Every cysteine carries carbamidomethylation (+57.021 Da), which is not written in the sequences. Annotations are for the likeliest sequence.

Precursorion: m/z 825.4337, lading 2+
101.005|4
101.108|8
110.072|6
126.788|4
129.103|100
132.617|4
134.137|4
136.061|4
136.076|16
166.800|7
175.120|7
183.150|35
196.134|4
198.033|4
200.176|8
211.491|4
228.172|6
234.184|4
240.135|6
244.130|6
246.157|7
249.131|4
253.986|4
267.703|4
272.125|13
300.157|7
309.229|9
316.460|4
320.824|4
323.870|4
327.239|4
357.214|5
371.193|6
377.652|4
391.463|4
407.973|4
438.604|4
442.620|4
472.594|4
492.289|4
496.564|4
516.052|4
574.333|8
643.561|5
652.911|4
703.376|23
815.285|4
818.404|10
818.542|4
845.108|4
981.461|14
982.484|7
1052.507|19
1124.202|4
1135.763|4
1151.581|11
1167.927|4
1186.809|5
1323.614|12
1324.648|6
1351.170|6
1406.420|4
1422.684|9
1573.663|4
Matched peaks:
y2 +RA: 246.157
y5 +AKE: 574.333
y6 +E: 703.376
y7 +D: 818.404
y8 +Y: 981.461
y9 +A: 1052.507
y10 +V: 1151.581
y12 +GD: 1323.614
y13 +V: 1422.684
b2 +KV: 228.172
b3 +V: 327.239
b3-H2O: 309.229
a1: 101.108
a2: 200.176
VGD internal: 272.125
VVGD internal: 371.193
Imm-Y: 136.076
Peptide candidates:
* KVVGDVAYDEAKERA, probability 99%
Theoretical neutral mass: 1648.8420 Da; Matched intensity: 35%; Cleavages seen: 9 of 14; Protein: C-1-tetrahydrofolate synthase, cytoplasmic (MTHFD1, P11586); Location: 251-265

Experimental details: Sample from Homo sapiens. Sample conditions: clinical group: histologically normal; time: adult; material: B cells; extract: basic reversed-phase peptide fractionation; method: basic reversed-phase fractionation, LTQ Orbitrap Velos; fraction: 05. The data were collected using HCD fragmentation.